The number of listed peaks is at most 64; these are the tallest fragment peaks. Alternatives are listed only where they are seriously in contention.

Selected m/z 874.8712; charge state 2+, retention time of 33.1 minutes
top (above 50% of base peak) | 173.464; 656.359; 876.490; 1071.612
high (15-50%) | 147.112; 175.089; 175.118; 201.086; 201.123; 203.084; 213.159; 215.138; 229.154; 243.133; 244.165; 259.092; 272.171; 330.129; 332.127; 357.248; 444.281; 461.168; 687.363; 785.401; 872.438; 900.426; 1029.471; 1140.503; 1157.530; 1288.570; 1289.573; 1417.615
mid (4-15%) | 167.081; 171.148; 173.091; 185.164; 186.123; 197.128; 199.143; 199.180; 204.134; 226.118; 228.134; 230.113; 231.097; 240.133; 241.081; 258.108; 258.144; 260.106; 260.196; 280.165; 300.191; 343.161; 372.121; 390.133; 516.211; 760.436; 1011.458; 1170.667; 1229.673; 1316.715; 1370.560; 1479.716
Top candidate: MAEEMQEDEPDSPLK
Assignment confidence: confident
Mods: none
Theoretical neutral mass: 1747.7281 Da
Precursor mass error: -0.1 ppm
Share of listed intensity explained: 43%
Bond coverage: 12 of 14
Residues whose order the peaks leave open: M1-A2, P10-D11
Assigned peaks: y1 at 147.112; a2 at 175.089; b2 at 203.084; y2 at 260.196; int(AEE) at 330.129; b3 at 332.127; y3 at 357.248; int(EEM-H2O) at 372.121; int(EEM) at 390.133; y4 at 444.281; b4 at 461.168; y6 at 656.359; y7 at 785.401; y8 at 900.426; y9-H2O at 1011.458; y9 at 1029.471; y10-NH3 at 1140.503; y10 at 1157.530; y11 at 1288.570; y11 iso1 at 1289.573; y12 at 1417.615

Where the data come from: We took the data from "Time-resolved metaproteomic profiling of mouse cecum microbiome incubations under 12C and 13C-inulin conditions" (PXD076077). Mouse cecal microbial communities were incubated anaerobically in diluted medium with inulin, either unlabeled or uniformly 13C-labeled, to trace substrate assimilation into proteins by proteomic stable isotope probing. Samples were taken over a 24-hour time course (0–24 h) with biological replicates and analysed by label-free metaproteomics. Digestion was done with trypsin. Run on Orbitrap Fusion, fragmented with HCD.